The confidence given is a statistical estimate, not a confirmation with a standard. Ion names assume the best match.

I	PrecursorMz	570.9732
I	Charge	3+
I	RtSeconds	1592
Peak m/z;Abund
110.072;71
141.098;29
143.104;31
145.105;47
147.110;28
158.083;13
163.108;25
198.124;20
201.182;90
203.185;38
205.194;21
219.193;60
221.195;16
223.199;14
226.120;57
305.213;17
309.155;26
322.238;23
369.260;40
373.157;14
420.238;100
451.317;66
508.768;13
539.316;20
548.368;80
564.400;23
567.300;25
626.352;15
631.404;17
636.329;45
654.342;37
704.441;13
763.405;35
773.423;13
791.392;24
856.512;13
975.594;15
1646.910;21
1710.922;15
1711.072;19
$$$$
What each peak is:
| m/z | ion |
|---|---|
| 110.072 | immonium H |
| 305.213 | tag ion |
| 420.238 | b1 |
| 451.317 | y1 |
| 508.768 | b6^2+ |
| 539.316 | a2 |
| 548.368 | y2 |
| 567.300 | b2 |
| 626.352 | a3 |
| 631.404 | y3-64 |
| 636.329 | b3-18 |
| 654.342 | b3 |
| 763.405 | a4 |
| 791.392 | b4 |
| 856.512 | y5-64 |
Candidate: (+304.21)-DFSHPQM(+15.99)PK(+304.21)
Reliability: high
Modified residues: an iTRAQ 8-plex tag on the N-terminus, oxidation on M7 and an iTRAQ 8-plex tag on K9
Matched intensity: 45%
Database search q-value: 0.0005
From protein: T-complex protein 1 subunit epsilon (CCT5, P48643)
Location: 233-241
Observed mass: 1709.898 Da

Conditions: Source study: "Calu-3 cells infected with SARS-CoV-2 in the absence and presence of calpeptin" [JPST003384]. Sample species: Homo sapiens. The sample: strain: Calu-3; material: cells. The sample was digested using trypsin. MS/MS acquired on TripleTOF 5600.